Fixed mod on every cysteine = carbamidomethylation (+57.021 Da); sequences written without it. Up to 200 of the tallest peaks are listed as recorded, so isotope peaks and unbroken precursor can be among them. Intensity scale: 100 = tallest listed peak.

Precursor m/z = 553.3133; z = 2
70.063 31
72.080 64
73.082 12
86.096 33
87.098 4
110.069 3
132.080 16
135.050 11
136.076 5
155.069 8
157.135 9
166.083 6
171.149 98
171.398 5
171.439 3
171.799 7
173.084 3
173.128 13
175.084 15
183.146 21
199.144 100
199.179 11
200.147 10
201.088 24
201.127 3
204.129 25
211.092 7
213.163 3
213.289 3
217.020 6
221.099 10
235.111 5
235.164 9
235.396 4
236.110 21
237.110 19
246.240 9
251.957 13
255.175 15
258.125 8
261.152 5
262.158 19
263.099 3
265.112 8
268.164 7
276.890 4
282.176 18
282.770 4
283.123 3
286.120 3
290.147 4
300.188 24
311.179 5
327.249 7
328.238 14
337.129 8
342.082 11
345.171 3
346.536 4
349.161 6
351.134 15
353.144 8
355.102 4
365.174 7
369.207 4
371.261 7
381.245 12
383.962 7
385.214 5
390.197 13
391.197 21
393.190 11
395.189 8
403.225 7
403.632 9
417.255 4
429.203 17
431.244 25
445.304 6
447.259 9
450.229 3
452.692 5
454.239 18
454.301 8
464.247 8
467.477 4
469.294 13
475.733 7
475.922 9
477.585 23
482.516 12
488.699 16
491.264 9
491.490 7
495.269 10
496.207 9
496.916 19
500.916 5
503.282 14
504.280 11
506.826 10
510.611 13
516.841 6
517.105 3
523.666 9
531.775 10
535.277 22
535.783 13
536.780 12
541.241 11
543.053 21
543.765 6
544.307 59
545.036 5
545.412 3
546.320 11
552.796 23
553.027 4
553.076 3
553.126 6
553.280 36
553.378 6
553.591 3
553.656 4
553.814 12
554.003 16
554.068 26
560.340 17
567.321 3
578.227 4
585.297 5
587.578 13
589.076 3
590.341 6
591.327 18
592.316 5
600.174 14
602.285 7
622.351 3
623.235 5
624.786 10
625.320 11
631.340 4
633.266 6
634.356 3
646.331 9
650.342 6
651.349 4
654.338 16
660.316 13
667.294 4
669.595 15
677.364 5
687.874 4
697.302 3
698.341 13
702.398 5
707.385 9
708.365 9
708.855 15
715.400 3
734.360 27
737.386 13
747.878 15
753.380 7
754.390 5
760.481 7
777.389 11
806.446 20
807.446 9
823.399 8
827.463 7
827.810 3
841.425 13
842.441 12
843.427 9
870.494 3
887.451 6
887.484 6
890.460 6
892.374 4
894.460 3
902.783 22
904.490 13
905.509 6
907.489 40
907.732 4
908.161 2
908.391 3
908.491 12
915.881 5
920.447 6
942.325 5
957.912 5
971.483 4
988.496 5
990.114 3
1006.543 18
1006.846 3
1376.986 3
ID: VVTVGFIEGGK
Confidence: highly likely, 90%
Formula: C51H84N12O15
Precursor error: -5.3 ppm
Intensity explained: 28%
Observed mass: 1104.612 Da
Order taken from the database: G9-K11
Annotation: Imm-V 72.080 | Imm-V iso1 73.082 | Imm-L/I 86.096 | Imm-L/I iso1 87.098 | a(2)+ 171.149 | b(2)+ 199.144 | b(2)+ iso1 200.147 | y(3)+ 261.152 | b(3)-H2O+ 282.176 | b(3)+ 300.188 | b(4)-H2O+ 381.245 | y(4)+ 390.197 | y(9)++ 454.239 | y(10)-NH3++ 495.269 | y(5)+ 503.282 | prec-H2O++ 544.307 | y(6)+ 650.342 | y(6)+ iso1 651.349 | y(7)+ 707.385 | y(8)+ 806.446 | y(8)+ iso1 807.446 | b(8)-H2O+ 827.463 | y(9)-NH3+ 890.460 | y(9)+ 907.489 | y(10)+ 1006.543

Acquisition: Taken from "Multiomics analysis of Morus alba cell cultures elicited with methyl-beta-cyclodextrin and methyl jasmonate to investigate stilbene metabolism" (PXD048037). The sample material stems from Morus alba. Experimental condition: material: suspension culture cells; extract: total protein, phenol extraction, tryptic digest. Peptides were generated by digestion with trypsin. Mass spectrometer: 6550 iFunnel Q-TOF LC/MS. Fragmentation method: CID.